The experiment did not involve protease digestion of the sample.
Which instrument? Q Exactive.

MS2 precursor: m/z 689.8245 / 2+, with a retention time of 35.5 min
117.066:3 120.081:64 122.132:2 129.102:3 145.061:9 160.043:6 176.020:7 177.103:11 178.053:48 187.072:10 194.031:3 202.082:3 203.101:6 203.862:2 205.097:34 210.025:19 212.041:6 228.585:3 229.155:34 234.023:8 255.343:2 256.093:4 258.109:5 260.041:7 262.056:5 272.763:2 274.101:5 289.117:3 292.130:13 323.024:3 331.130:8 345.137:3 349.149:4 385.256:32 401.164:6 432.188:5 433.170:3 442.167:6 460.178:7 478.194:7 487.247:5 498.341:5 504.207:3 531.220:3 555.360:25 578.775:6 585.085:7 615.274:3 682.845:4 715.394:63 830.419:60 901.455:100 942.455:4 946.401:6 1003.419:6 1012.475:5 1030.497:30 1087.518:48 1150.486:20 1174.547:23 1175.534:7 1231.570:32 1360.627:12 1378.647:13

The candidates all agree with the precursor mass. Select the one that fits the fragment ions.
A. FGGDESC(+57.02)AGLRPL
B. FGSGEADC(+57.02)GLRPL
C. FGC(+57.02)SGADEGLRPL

Answer: B (FGSGEADC(+57.02)GLRPL). Compare the matched b and y ions: 8 for A, 16 for B and 8 for C.

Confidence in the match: 99%
Fragment matches: 117.066 -> internal GS-CO | 120.081 -> immonium F | 145.061 -> internal GS | 177.103 -> a2 | 187.072 -> internal GE | 202.082 -> internal GSG | 205.097 -> b2 | 229.155 -> y2 | 256.093 -> internal SGE-H2O | 258.109 -> internal GEA | 274.101 -> internal SGE | 292.130 -> b3 | 349.149 -> b4 | 385.256 -> y3 | 460.178 -> b5-H2O | 478.194 -> b5 | 487.247 -> internal C(+57.02)GLR | 498.341 -> y4 | 531.220 -> b6-H2O | 555.360 -> y5 | 578.775 -> y11-H2O++ | 615.274 -> b12-H2O++ | 715.394 -> y6 | 830.419 -> y7 | 901.455 -> y8 | 1012.475 -> y9-H2O | 1030.497 -> y9 | 1087.518 -> y10 | 1150.486 -> b11 | 1174.547 -> y11 | 1231.570 -> y12 | 1378.647 -> precursor